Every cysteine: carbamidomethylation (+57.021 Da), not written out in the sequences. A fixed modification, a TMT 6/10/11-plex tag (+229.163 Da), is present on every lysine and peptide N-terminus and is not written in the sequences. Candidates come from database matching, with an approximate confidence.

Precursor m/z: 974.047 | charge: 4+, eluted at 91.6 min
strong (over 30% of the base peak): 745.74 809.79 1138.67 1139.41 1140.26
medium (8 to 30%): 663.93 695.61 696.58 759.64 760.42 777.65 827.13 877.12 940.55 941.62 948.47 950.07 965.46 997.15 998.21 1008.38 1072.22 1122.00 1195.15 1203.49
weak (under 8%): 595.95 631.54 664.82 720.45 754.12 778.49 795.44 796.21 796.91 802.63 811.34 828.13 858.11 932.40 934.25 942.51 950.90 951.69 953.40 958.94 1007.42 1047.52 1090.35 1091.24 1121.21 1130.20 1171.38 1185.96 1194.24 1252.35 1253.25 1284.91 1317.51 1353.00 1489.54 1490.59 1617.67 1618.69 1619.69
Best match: RETWTTSVAEVQPSVLQVVNLPLVERPVCK, probability 90%
Formula: C168[13C]8H292N44[15N]2O50S; Cleavages seen: 12 of 29; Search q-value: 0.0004; Source protein: Prothrombin (F2, P00735); Observed mass: 3892.159 Da; Residues whose order the peaks leave open: R1-V8, S14-V15, Q17-V18, P22-K30
Fragment ions:
663.93 → y9^2
720.45 → y10^2
777.65 → y11^2
827.13 → y12^2
940.55 → y14^2
997.15 → y15^2
1090.35 → y17^2
1138.67 → y18^2
759.64 → y18^3
1252.35 → y20^2
595.95 → b8^2
631.54 → b9^2
745.74 → b11^2
1617.67 → b12
809.79 → b12^2
858.11 → b13^2
1618.69 → b12 M+1

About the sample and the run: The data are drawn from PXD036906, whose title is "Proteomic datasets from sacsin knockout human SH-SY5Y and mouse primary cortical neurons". The sample was taken from Mus musculus. Digestion enzyme: trypsin. Which fragmentation method? CID. The fragment scans are low resolution (about ±0.5 m/z).